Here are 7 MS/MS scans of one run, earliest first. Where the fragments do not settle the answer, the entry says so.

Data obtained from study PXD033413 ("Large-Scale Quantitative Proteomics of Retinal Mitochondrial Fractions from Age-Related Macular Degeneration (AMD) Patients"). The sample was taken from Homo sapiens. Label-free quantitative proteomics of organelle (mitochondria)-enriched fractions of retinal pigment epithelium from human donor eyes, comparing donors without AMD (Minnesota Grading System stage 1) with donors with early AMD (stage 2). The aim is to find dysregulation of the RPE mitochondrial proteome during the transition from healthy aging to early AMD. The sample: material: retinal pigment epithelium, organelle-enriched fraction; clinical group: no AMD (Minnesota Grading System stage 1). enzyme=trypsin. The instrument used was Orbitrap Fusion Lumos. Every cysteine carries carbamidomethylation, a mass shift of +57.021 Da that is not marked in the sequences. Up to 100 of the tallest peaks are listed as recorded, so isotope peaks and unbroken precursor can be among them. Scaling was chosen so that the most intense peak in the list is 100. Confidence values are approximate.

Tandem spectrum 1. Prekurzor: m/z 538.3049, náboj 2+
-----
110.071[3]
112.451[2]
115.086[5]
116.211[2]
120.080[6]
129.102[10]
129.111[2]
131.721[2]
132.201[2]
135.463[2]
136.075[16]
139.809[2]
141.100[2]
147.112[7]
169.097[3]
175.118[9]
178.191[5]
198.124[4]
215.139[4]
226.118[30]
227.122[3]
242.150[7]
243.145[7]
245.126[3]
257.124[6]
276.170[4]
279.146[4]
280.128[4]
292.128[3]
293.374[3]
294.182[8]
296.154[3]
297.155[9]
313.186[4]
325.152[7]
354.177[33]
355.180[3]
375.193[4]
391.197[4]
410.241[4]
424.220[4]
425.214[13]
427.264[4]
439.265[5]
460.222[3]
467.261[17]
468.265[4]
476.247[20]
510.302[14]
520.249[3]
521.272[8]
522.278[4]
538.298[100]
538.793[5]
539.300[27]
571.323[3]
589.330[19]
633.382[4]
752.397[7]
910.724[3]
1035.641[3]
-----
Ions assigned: none made
Sequence: none found

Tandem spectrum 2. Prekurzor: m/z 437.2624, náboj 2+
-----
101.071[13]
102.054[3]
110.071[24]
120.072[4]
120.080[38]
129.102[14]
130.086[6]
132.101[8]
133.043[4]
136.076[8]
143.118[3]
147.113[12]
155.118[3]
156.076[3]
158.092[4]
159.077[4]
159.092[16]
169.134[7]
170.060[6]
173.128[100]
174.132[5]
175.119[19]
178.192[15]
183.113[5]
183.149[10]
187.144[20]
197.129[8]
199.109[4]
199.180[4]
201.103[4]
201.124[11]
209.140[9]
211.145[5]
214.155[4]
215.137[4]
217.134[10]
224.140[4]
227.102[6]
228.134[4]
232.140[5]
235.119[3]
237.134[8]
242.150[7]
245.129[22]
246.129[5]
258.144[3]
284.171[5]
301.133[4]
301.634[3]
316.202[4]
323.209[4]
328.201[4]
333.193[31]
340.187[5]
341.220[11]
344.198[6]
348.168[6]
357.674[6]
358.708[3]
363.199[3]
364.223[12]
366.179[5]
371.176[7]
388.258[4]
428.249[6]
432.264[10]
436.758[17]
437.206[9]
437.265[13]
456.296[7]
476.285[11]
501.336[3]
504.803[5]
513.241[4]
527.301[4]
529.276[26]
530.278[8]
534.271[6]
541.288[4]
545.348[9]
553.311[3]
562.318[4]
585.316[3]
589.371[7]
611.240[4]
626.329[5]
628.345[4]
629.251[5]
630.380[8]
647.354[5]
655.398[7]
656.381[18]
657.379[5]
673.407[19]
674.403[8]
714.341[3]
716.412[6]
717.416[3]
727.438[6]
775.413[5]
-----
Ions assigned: 173.13 = a2; 333.19 = y2; 673.41 = y5; 656.38 = y5-NH3; 159.09 = immonium W; 129.10 = y1-H2O; 101.07 = immonium Q; 437.27 = precursor 2+; 147.11 = y1; 341.22 = VQL internal; 201.12 = b2; 432.26 = y3; 545.35 = y4; 130.09 = y1-NH3; 174.13 = a2 M+1; 183.11 = b2-H2O; 657.38 = y5-NH3 M+1; 527.30 = QLVW internal
Sequence: TVQLVWK (0.98)
Mods: none
Calculated monoisotopic mass: 872.5120 Da
Mass error: -2.0 ppm
Cleavages seen: 5 of 6
Protein: Interleukin-6 receptor subunit beta (IL6ST, P40189)
Location: 346-352

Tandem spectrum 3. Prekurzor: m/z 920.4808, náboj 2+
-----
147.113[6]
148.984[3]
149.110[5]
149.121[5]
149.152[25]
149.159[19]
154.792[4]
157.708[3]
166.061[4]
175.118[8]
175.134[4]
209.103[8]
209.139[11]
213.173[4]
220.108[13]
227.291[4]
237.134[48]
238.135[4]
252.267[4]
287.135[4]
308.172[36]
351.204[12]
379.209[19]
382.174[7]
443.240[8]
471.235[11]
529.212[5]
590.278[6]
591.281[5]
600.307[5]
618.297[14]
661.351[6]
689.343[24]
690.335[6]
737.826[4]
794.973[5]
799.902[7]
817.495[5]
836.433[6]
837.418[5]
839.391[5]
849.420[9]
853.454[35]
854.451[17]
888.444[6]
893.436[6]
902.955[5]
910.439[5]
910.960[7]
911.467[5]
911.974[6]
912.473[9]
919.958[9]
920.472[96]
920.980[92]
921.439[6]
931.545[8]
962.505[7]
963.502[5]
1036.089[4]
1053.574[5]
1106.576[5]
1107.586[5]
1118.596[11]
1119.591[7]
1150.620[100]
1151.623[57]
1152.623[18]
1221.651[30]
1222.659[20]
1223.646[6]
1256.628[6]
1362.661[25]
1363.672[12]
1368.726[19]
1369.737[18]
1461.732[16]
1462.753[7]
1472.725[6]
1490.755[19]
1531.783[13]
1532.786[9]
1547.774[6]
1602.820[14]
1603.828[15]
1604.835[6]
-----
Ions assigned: none made
Sequence: unidentified
Several fragments fit a peptide of similar m/z: VHAYFAPVTPPPSVGGSR [z=2] - 175.12 = y1; 237.13 = b2; 308.17 = b3; 471.24 = b4; 689.34 = b6; 853.45 = y9; 1053.57 = y11; 1150.62 = y12; 1221.65 = y13; 1368.73 = y14; 1531.78 = y15; 1602.82 = y16

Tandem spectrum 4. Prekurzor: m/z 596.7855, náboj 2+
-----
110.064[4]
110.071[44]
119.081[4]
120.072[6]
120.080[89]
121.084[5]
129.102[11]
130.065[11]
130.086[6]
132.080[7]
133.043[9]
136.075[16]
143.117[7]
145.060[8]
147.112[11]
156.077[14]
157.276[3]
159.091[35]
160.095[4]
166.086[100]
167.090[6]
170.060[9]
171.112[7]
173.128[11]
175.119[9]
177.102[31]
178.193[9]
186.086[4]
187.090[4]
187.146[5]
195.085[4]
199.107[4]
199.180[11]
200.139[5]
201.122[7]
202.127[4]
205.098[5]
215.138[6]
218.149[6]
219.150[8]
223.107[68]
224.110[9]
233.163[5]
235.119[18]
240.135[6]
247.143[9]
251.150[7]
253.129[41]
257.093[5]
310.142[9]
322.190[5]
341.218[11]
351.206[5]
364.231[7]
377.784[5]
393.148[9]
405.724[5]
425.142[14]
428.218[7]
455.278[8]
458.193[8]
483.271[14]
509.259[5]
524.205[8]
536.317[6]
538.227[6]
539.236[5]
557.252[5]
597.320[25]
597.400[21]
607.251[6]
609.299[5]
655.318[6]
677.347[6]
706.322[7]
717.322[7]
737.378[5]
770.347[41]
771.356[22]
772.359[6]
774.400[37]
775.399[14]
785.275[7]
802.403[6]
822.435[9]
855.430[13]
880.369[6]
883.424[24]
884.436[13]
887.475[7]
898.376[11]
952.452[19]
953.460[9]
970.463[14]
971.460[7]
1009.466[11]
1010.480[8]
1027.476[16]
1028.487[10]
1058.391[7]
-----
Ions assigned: none made
Sequence: no reliable match

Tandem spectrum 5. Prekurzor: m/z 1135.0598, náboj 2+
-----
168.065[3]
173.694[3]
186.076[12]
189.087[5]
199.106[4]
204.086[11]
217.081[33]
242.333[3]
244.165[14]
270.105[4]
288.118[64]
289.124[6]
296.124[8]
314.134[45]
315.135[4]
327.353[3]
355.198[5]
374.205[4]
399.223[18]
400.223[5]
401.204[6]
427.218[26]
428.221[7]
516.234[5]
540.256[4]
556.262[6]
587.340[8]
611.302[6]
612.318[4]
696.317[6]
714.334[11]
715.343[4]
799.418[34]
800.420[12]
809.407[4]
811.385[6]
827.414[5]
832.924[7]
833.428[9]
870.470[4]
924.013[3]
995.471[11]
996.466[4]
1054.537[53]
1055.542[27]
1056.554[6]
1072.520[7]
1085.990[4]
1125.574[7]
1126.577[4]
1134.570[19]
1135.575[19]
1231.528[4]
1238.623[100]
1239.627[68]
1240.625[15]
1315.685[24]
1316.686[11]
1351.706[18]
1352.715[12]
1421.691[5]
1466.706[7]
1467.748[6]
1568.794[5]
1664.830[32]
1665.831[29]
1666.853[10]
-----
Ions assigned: none made
Sequence: no reliable match

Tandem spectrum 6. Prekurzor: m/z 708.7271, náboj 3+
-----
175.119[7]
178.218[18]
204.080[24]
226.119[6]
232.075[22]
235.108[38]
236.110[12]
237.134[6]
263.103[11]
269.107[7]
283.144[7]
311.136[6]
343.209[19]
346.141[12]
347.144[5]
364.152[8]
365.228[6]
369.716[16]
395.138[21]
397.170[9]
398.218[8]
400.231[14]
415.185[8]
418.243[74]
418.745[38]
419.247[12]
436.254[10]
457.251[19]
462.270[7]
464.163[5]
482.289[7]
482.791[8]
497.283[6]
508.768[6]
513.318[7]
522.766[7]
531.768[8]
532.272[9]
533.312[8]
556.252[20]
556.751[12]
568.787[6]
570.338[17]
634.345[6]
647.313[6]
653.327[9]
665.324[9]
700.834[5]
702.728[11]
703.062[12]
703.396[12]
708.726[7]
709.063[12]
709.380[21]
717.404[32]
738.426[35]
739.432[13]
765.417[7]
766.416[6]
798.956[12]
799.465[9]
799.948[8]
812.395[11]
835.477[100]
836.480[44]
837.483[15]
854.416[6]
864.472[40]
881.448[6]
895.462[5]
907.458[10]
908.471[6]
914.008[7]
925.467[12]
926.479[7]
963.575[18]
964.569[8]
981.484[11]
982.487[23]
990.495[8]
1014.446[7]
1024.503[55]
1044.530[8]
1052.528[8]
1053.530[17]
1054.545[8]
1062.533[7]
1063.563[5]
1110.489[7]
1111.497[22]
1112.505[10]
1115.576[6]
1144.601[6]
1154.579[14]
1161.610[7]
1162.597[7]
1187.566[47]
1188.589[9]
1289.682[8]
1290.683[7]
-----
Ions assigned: none made
Sequence: no confident match

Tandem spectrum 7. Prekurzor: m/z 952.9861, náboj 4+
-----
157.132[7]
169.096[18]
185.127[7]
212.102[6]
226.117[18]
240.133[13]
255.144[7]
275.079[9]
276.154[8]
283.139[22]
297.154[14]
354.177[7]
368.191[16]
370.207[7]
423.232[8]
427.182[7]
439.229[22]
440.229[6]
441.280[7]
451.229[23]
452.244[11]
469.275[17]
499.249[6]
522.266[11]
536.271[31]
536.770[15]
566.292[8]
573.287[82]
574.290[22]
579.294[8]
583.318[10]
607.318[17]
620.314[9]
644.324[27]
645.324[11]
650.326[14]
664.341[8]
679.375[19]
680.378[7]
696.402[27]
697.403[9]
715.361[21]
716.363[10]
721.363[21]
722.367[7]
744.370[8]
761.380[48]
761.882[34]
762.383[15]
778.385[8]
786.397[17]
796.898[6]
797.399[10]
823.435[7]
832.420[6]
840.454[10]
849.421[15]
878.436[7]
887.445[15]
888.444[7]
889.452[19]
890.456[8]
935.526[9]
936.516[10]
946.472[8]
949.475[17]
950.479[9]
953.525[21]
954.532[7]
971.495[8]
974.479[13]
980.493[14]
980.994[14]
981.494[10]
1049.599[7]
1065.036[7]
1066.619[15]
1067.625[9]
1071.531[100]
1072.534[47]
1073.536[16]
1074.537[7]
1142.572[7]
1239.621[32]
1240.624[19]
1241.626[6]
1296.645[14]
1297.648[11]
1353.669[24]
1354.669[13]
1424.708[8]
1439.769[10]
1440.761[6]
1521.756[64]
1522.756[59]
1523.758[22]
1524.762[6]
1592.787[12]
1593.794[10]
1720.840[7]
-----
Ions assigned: none made
Sequence: no reliable match